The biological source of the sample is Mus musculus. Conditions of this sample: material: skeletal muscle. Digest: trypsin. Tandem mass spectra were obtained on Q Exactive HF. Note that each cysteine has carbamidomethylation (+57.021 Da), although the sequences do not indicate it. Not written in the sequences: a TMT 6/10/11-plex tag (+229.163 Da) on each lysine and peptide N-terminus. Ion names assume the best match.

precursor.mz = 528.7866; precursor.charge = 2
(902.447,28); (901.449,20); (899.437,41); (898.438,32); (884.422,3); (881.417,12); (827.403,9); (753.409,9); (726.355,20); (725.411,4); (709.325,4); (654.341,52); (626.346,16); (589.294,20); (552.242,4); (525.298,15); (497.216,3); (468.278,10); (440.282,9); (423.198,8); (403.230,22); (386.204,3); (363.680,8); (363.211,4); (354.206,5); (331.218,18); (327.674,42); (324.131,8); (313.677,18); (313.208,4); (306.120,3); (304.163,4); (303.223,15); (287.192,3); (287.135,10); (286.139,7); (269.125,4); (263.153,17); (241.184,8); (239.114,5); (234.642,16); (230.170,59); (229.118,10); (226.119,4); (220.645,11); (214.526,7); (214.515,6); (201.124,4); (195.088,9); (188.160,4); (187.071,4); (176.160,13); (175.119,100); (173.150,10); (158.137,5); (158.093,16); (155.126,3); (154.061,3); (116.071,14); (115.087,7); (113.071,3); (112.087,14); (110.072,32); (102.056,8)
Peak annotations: {"102.06": "E immonium", "110.07": "H immonium", "112.09": "R-NH3 immonium", "158.09": "y1-NH3", "175.12": "y1", "187.07": "internal GE", "195.09": "internal HG", "201.12": "internal EV-CO", "229.12": "internal EV", "230.17": "intact tag", "286.14": "internal GEV", "287.14": "y2-NH3", "303.22": "a1", "304.16": "y2", "306.12": "internal HGE-H2O", "324.13": "internal HGE", "327.67": "b4^2+", "331.22": "b1", "363.68": "y6^2+", "386.20": "y3-NH3", "403.23": "y3", "423.20": "internal HGEV", "440.28": "a2", "468.28": "b2", "525.30": "b3", "589.29": "y5", "626.35": "a4", "654.34": "b4", "709.33": "y6-NH3", "725.41": "a5", "726.36": "y6", "753.41": "b5"}
Peptide candidates:
1. THGEVER 99%
Modified residues: only the fixed ones
Formula: C41[13C]4H74N13[15N]O15
Explained intensity: 63%
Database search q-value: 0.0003
From protein: Transitional endoplasmic reticulum ATPase (Vcp, Q01853)
Location: 316-322
Species: Mus musculus
Measured neutral mass: 1055.559 Da